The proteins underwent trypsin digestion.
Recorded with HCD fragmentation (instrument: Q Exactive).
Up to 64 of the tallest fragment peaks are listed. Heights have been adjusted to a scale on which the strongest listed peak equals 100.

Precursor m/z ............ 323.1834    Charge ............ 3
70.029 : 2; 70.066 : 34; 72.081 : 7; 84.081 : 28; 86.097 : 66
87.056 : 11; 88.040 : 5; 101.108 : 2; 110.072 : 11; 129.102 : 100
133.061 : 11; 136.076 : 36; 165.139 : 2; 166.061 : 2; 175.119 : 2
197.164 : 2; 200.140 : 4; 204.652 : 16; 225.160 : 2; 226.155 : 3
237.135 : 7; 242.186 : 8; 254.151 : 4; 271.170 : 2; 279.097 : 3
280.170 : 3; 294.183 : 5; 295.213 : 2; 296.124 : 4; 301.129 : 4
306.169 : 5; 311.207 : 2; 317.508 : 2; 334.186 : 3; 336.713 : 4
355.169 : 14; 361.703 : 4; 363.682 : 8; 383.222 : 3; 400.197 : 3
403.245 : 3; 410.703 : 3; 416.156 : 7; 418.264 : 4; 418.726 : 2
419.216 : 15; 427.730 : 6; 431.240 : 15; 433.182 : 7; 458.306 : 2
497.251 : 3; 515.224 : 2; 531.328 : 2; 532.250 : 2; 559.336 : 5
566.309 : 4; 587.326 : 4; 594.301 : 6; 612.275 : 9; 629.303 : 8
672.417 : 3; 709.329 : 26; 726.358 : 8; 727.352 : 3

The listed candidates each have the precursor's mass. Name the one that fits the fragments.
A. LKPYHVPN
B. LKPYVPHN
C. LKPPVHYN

Answer: C (LKPPVHYN).

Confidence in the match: secure
Fragment matches: {"86.097": "Imm-L/I", "136.076": "Imm-Y", "70.066": "Imm-P", "84.081": "Imm-K-NH3", "709.329": "y6-NH3", "419.216": "y7-NH3 2+", "431.240": "int(PPVH)", "355.169": "y6-NH3 2+", "87.056": "Imm-N", "133.061": "y1", "110.072": "Imm-H", "612.275": "y5-NH3", "726.358": "y6", "363.682": "y6 2+", "242.186": "b2", "629.303": "y5", "416.156": "y3-NH3", "72.081": "Imm-V", "433.182": "y3", "237.135": "int(VH)", "594.301": "int(PPVHY)", "427.730": "y7 2+", "294.183": "int(PPV)", "301.129": "int(HY)", "296.124": "y2", "336.713": "b6 2+", "334.186": "int(PVH)", "400.197": "int(VHY)", "672.417": "b6", "226.155": "int(KP)", "279.097": "y2-NH3", "497.251": "int(PVHY)", "515.224": "y4-NH3", "101.108": "Imm-K", "317.508": "p-NH3 3+", "225.160": "b2-NH3", "532.250": "y4"}